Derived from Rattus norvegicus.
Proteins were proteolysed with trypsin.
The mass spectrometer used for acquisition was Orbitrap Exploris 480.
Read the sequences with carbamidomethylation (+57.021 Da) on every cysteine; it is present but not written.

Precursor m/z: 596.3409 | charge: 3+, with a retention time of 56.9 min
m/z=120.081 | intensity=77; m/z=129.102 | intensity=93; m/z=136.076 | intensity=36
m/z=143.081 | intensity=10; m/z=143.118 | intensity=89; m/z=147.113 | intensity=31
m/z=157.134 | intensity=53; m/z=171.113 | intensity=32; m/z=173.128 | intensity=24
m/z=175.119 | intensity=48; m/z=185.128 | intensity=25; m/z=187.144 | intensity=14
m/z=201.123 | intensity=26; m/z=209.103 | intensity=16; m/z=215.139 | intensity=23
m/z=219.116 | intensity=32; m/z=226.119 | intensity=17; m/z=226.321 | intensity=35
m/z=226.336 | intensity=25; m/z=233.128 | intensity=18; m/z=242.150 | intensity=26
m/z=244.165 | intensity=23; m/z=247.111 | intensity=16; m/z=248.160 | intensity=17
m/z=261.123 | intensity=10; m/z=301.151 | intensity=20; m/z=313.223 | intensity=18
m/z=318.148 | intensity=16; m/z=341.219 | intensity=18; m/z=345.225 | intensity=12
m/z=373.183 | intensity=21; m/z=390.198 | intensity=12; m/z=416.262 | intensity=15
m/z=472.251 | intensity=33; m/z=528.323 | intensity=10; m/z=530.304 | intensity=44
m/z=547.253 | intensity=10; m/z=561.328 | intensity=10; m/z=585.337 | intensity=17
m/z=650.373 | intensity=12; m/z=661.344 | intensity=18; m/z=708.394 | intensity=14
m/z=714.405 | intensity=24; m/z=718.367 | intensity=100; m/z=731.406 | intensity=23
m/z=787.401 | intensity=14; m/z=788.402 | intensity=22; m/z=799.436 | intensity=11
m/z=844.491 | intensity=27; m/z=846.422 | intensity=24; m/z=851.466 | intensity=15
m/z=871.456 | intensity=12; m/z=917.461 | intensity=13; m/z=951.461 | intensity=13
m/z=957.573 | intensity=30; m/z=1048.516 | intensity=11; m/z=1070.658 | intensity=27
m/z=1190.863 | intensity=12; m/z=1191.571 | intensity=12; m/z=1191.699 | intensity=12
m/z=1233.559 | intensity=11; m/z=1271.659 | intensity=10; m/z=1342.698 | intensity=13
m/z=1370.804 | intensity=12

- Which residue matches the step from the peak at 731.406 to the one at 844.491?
  With a residue mass of 113.084, leucine or isoleucine (L/I) matches the gap of 113.085.

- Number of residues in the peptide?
  It has 16 residues.

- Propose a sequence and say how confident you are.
  AVM(ox)VSNVLLINKVNEK [almost certain]

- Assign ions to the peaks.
  y1-H2O = 129.102, a2 = 143.118, y1 = 147.113, b2 = 171.113, b3 = 318.148, y3 = 390.198, y6 = 731.406, y7 = 844.491, y8 = 957.573, y9 = 1070.658, y12 = 1370.804
Probable co-eluting peptide: AIGVLTSGGDAQGMNAAVR (3+), giving y1 = 175.119, b2 = 185.128, b3 = 242.150, b4 = 341.219, y3 = 345.225, y4 = 416.262, y5 = 530.304, y6 = 661.344, y7 = 718.367, y8 = 846.422, b10 = 871.456, y9 = 917.461, y13 = 1233.559